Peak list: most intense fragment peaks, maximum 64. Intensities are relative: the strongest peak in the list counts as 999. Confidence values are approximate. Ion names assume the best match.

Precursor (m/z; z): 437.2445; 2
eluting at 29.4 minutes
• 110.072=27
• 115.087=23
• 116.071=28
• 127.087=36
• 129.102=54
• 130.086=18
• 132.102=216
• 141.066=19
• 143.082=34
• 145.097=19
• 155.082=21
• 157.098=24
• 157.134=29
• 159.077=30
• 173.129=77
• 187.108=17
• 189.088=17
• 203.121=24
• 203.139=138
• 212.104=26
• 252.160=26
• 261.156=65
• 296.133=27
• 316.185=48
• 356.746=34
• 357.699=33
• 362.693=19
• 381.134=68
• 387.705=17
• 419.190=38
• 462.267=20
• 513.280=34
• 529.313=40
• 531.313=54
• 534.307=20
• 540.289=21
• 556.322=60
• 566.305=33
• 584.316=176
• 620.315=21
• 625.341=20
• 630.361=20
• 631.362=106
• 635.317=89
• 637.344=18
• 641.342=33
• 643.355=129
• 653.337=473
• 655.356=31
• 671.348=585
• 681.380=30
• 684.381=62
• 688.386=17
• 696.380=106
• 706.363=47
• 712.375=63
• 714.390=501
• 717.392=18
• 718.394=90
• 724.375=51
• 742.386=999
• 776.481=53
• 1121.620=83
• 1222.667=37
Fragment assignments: 132.102: y1, 203.139: y2, 513.280: b5, 584.316: b6, 671.348: b7, 742.386: b8, 566.305: b6-H2O, 653.337: b7-H2O, 724.375: b8-H2O, 362.693: b8-H2O(2+), 157.098: a2, 556.322: a6, 643.355: a7, 714.390: a8, 141.066: internal AS-H2O, 159.077: internal AS
Matches:
1. SPRATASAL (very high, 98%)
Modifications: none
Elemental formula: C36H64N12O13
Calculated monoisotopic mass: 872.4716 Da
Matched intensity: 65%
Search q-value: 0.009
From protein: Nuclear factor 1 X-type (NFIX, Q14938)
Position in protein: 361-369
Taxon: Homo sapiens
Neutral mass: 872.474 Da

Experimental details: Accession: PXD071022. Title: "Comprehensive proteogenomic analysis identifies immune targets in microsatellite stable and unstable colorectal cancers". organism=Homo sapiens. The sample: material: primary tumor tissue (colon); clinical group: gastrointestinal stromal tumor; extract: HLA class I peptides (W6/32 immunoprecipitation). The analysis was done without digesting the sample with a protease. Spectra from Orbitrap Ascend.